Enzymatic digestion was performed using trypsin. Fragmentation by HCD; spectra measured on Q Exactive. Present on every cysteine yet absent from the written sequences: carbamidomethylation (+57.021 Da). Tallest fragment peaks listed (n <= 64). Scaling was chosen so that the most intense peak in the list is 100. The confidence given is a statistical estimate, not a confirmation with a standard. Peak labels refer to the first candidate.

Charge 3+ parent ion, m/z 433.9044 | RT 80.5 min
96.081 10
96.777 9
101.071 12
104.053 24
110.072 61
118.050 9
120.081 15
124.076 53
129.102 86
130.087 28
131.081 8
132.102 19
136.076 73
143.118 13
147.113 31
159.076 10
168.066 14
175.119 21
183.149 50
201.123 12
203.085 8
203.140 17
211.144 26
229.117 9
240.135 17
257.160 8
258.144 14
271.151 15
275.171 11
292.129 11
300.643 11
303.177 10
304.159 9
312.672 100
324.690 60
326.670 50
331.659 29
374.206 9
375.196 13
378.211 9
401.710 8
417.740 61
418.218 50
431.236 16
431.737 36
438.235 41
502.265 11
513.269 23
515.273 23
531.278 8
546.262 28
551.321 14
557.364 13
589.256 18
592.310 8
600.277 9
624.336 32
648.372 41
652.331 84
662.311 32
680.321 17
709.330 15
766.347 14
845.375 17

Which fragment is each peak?
ion	m/z
y1	147.113
y2	275.171
y3	438.235
y4	551.321
y5	648.372
y5++	324.690
b2	271.151
b3	418.218
b4	515.273
b5	652.331
b5++	326.670
b6++	375.196
b7++	431.737
b8++	513.269
y1-H2O	129.102
y1-NH3	130.087
y2-H2O	257.160
a5	624.336
int. PI-CO	183.149
int. PI	211.144
int. YQ	292.129
int. PIY	374.206
int. PIYQ	502.265
Imm-Q	101.071
Imm-H	110.072
Imm-F	120.081
Imm-Y	136.076

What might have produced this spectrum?
1. NRFPHPIYQK (confident)

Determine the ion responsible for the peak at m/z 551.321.
You are looking at y4 at m/z 551.321, which corresponds to the last 4 residues (IYQK), charge 1+.

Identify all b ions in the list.
b2, b3, b4, b5, b6, b7 and b8.